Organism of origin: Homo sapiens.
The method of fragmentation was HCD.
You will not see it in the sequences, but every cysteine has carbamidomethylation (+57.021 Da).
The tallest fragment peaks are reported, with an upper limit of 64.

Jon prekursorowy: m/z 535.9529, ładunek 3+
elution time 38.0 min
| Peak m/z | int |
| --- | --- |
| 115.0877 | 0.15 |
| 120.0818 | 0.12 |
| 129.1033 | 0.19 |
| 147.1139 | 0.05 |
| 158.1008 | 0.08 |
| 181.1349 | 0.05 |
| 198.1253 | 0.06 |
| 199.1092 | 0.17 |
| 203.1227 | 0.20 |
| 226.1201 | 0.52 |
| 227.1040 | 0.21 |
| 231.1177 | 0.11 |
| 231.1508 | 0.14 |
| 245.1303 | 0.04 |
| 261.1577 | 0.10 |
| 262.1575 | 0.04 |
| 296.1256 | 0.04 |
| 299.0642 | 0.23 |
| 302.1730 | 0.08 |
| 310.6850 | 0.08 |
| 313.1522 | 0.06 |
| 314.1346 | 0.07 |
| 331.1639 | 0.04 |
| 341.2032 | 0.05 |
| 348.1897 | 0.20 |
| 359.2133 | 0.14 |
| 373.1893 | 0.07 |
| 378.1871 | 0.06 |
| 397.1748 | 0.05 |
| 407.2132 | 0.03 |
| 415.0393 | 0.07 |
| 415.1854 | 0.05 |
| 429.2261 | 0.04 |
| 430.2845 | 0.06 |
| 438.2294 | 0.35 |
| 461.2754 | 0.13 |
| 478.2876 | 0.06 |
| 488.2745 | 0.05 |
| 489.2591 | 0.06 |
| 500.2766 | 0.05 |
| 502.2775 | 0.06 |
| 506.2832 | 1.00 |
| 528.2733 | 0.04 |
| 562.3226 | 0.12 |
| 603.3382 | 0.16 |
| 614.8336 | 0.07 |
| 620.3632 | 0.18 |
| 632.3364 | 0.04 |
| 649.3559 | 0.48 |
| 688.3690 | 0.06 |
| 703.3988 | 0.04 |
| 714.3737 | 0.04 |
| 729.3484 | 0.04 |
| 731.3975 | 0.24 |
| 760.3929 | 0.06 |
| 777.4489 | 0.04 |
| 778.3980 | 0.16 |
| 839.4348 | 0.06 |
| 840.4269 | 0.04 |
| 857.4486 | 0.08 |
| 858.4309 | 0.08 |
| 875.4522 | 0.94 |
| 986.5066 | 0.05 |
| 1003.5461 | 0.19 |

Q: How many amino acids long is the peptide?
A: 14 amino acid residues.

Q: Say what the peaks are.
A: 147.1139 [y1 +K], 261.1577 [y2 +N], 348.1897 [y3 +S], 461.2754 [y4 +L], 562.3226 [y5 +T], 649.3559 [y6 +S], 778.3980 [y7 +E], 875.4522 [y8 +P], 438.2294 [y8^2], 359.2133 [b3 +KMV], 506.2832 [b4 +F], 603.3382 [b5 +P], 302.1730 [b5^2], 731.3975 [b6 +Q], 129.1033 [y1-H2O], 331.1639 [y3-NH3], 760.3929 [y7-H2O], 857.4486 [y8-H2O], 858.4309 [y8-NH3], 429.2261 [y8-H2O^2], 341.2032 [b3-H2O], 488.2745 [b4-H2O], 489.2591 [b4-NH3], 245.1303 [b4-NH3^2], 714.3737 [b6-NH3], 478.2876 [a4], 703.3988 [a6], 198.1253 [internal PQ-CO], 199.1092 [internal PE-CO], 203.1227 [internal MV-CO], 226.1201 [internal PQ], 227.1040 [internal PE], 231.1177 [internal MV], 296.1256 [internal PES-H2O], 314.1346 [internal PES], 373.1893 [internal FPQ], 378.1871 [internal MVF], 415.1854 [internal PEST], 528.2733 [internal PESTL], 120.0818 [imm F]

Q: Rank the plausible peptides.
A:
- KMVFPQPESTLSNK (almost certain, 99%)

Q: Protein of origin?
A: PHD finger protein 20-like protein 1 (PHF20L1, A8MW92), residues 249 to 262.

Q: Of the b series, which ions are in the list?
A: b3, b4, b5 and b6.